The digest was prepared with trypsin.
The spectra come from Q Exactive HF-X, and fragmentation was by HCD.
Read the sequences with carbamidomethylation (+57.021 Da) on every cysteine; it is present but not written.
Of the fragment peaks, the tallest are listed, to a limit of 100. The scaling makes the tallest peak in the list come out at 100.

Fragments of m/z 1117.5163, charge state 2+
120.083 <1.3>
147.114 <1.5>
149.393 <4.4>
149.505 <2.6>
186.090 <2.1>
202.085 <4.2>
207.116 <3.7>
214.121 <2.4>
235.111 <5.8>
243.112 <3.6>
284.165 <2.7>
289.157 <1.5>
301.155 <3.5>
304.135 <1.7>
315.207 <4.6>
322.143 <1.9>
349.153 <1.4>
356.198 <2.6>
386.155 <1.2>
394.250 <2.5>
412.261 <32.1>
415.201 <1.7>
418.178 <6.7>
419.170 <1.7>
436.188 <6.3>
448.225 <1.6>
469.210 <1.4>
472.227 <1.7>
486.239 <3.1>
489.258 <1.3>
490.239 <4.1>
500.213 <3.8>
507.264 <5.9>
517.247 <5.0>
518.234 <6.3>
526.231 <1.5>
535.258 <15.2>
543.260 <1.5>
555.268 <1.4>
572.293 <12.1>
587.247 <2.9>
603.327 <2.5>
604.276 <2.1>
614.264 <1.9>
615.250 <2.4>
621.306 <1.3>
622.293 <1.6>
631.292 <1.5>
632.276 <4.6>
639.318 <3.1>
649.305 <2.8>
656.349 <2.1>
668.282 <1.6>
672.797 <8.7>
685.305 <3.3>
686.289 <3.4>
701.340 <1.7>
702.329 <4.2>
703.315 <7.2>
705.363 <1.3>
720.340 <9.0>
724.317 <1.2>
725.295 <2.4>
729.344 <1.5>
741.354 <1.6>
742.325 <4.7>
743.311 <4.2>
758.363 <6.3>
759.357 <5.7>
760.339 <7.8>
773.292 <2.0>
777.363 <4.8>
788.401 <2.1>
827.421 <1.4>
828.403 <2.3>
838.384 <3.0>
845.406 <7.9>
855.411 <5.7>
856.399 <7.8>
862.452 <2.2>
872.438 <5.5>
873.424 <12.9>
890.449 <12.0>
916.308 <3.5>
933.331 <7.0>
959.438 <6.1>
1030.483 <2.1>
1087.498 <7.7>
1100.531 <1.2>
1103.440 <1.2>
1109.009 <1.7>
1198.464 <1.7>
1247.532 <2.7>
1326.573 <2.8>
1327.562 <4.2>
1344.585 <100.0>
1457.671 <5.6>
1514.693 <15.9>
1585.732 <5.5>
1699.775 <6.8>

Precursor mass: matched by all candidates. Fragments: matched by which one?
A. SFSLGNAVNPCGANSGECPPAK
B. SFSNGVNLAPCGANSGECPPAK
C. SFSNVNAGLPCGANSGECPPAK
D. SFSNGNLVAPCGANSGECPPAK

C
Looking at matched b and y ions, we get 14 for A, 15 for B, 24 for C and 17 for D.

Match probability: 0.99
Identified fragments: 120.083 is imm(F), 147.114 is y(1), 186.090 is internal-NA, 202.085 is internal-SN, 207.116 is a(2), 214.121 is internal-NV, 235.111 is b(2), 243.112 is internal-NAG, 301.155 is internal-SNV, 304.135 is b(3)-18, 315.207 is y(3), 322.143 is b(3), 349.153 is internal-FSN, 356.198 is internal-NAGL, 386.155 is internal-PCGA, 394.250 is y(4)-18, 412.261 is y(4), 415.201 is internal-SNVN, 418.178 is b(4)-18, 436.188 is b(4), 448.225 is internal-FSNV, 507.264 is a(5), 517.247 is b(5)-18, 518.234 is b(5)-17, 535.258 is b(5), 555.268 is y(5)-17, 572.293 is y(5), 621.306 is a(6), 631.292 is b(6)-18, 632.276 is b(6)-17, 649.305 is b(6), 672.797 is y(13)^2+, 701.340 is y(6), 702.329 is b(7)-18, 703.315 is b(7)-17, 720.340 is b(7), 729.344 is y(14)^2+, 758.363 is y(7), 759.357 is b(8)-18, 760.339 is b(8)-17, 777.363 is b(8), 862.452 is a(9), 872.438 is b(9)-18, 873.424 is b(9)-17, 890.449 is b(9), 959.438 is y(9), 1030.483 is y(10), 1087.498 is y(11), 1109.009 is precursor-17^2+, 1247.532 is y(12), 1326.573 is y(13)-18, 1327.562 is y(13)-17, 1344.585 is y(13), 1457.671 is y(14), 1514.693 is y(15), 1585.732 is y(16), 1699.775 is y(17)